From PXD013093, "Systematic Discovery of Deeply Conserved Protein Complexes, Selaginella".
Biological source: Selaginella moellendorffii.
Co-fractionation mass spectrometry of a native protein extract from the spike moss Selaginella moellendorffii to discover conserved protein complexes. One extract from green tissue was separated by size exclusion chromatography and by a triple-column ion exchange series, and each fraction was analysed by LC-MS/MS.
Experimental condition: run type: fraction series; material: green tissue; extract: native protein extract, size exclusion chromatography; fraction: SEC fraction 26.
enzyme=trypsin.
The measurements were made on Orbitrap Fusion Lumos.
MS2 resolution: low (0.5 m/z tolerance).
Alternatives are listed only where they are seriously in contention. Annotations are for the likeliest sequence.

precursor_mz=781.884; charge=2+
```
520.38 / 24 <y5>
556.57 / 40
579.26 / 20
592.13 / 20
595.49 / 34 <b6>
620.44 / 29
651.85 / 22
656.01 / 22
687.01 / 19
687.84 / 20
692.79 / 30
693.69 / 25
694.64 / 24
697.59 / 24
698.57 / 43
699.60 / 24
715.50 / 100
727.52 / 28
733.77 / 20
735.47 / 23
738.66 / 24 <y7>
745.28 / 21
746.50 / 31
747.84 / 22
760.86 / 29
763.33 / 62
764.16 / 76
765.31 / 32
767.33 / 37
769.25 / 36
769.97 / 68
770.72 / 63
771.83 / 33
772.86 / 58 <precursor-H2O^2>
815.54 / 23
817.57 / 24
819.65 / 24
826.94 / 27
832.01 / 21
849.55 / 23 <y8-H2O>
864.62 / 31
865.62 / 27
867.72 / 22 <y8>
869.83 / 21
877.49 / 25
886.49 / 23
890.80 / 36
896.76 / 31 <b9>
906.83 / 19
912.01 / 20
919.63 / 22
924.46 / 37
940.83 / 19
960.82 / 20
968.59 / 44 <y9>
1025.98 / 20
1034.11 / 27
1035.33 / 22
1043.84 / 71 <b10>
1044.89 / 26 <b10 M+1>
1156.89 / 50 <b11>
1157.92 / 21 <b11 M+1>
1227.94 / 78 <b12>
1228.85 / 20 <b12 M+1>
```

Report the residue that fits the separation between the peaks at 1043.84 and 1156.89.
The step is 113.05; leucine or isoleucine (L/I) has residue mass 113.08 and matches it.

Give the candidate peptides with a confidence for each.
DPILGVTEAFLADSD
Posterior probability: 0.95

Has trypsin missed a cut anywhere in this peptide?
None were missed.